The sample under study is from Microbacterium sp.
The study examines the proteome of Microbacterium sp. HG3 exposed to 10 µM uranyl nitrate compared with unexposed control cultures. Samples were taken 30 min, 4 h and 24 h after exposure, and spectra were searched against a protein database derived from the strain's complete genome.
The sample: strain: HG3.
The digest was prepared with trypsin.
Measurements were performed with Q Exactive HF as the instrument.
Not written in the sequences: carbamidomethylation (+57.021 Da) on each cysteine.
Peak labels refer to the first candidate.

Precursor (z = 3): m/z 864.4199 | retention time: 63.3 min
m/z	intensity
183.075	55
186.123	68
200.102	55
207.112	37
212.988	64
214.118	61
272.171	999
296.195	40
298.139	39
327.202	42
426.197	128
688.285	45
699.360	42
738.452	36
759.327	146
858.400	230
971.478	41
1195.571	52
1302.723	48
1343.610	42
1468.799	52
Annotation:
ion	m/z
b2-NH3	183.075
b2	200.102
y2	272.171
internal PAE	298.139
internal PAEQ	426.197
y6	688.285
y7	759.327
y8	858.400
y9	971.478
b11	1195.571
Best candidate: AQSM(+15.99)AIEHPLTPAEQIVADADDPR [fairly confident]
Modifications: oxidation on M4; Matched intensity: 77%; Backbone bonds with an ion: 7 of 23; Neutral mass: 2590.238 Da; Order not fixed by the main ion series: A1-Q2, S3-T11, P12-Q15, D19-D22, P23-R24